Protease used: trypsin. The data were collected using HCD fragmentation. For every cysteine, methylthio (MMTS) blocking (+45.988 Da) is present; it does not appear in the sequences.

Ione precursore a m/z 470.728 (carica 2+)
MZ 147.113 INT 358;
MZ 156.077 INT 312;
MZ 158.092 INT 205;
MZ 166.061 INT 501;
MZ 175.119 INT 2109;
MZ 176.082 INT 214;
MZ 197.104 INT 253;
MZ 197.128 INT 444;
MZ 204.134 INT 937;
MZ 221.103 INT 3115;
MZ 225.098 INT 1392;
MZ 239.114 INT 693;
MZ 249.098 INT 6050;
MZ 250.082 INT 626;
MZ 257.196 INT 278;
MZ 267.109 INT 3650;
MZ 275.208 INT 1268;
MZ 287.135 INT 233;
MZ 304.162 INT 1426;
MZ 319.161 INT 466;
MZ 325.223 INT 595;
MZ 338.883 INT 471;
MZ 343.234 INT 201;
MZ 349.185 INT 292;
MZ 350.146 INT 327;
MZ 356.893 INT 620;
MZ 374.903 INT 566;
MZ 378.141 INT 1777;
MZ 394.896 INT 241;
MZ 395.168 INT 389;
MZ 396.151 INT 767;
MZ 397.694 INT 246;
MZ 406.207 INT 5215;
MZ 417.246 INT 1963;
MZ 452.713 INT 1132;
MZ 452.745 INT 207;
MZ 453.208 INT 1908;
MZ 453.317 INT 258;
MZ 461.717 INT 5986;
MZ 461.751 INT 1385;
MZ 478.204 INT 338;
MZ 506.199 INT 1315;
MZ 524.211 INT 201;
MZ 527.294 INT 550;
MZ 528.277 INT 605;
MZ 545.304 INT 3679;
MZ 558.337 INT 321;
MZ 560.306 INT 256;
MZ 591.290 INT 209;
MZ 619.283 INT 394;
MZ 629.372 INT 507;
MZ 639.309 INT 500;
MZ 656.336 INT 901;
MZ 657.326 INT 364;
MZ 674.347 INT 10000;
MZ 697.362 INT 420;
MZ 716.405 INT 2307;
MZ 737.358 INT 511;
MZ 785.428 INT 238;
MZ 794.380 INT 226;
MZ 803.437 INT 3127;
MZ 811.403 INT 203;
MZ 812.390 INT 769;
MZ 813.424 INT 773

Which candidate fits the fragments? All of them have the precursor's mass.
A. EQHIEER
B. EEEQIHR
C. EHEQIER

Select C (EHEQIER). Matched b and y ions by option: 5 for A, 3 for B and 10 for C.

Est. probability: 99%
Interpreted peaks: 158.09 y1-NH3+, 175.12 y1+, 239.11 a2+, 249.10 b2-H2O+, 267.11 b2+, 287.14 y2-NH3+, 304.16 y2+, 378.14 b3-H2O+, 395.17 int HEQ, 396.15 b3+, 397.69 y6-NH3++, 406.21 y6++, 417.25 y3+, 461.72 p-H2O++, 506.20 b4-H2O+, 524.21 b4+, 527.29 y4-H2O+, 528.28 y4-NH3+, 545.30 y4+, 619.28 b5-H2O+, 656.34 y5-H2O+, 657.33 y5-NH3+, 674.35 y5+, 794.38 y6-NH3+, 811.40 y6+
Probably co-isolated: HSSAALAQR, 2+, precursor 470.75. Ions: 225.10 b2+, 558.34 y5+, 629.37 y6+, 716.41 y7+, 803.44 y8+